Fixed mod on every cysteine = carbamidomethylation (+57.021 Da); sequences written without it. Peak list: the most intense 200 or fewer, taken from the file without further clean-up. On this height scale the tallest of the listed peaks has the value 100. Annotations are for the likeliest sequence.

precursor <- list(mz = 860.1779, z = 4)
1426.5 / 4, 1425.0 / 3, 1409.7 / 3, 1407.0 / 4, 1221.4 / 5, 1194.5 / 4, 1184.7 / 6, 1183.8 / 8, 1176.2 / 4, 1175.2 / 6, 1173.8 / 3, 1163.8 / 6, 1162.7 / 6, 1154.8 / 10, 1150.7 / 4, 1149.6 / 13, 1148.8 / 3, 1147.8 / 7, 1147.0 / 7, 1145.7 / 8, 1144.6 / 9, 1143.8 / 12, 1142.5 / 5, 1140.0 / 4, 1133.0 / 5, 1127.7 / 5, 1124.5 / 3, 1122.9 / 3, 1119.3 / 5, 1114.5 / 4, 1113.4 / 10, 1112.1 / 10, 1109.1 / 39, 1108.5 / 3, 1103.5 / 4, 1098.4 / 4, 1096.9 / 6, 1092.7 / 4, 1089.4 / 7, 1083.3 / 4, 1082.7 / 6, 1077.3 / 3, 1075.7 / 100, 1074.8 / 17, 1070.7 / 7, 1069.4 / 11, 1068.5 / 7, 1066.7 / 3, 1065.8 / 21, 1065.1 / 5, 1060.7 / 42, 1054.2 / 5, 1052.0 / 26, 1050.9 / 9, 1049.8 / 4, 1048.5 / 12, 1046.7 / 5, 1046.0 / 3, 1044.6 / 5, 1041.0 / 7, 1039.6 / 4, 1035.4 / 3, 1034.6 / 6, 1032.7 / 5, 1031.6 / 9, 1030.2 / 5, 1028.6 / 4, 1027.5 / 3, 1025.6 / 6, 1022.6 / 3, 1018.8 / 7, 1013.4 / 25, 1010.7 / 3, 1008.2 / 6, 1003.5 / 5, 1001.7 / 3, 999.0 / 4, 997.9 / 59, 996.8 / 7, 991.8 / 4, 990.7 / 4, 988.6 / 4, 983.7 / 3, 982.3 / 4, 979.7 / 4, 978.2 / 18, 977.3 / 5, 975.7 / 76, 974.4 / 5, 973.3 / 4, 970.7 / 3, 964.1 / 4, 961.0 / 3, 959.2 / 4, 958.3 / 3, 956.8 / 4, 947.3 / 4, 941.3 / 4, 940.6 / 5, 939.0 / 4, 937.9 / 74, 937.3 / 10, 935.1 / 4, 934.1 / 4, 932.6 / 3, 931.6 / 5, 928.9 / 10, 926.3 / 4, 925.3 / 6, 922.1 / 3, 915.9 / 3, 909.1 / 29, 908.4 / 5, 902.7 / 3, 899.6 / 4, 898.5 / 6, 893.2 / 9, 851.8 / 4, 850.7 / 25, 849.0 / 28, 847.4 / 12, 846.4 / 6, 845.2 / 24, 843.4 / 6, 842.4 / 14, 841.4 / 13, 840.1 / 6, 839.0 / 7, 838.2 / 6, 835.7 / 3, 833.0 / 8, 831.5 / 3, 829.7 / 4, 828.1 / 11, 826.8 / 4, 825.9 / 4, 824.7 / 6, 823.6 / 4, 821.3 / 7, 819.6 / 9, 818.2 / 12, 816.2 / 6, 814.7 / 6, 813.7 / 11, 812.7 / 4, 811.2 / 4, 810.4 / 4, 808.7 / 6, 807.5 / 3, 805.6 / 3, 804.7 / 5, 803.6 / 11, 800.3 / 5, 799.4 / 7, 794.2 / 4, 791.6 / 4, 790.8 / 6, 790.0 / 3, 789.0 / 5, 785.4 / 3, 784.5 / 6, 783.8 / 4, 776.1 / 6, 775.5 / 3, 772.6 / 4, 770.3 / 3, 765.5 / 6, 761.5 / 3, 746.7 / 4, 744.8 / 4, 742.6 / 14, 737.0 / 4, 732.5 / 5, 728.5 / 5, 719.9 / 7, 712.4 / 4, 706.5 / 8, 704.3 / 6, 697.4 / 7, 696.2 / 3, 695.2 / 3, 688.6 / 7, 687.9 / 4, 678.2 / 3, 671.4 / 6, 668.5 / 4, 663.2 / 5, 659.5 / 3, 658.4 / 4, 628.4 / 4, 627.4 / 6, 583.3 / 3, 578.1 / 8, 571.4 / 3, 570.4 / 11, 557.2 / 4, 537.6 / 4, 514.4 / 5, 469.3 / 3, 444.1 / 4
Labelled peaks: -
Possible sequences: none found
Neutral mass: 3436.682 Da

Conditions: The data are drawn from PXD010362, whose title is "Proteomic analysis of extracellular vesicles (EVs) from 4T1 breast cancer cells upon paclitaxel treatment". Origin (species): Mus musculus. Recorded for this sample: strain: 4T1; material: extracellular vesicles; treatment: vehicle (cremophor); time: 72 h; medium: EV-depleted medium with 5% FBS. Spectra were acquired on LTQ Orbitrap Elite. Fragment masses are of low resolution, good to about 0.5 m/z.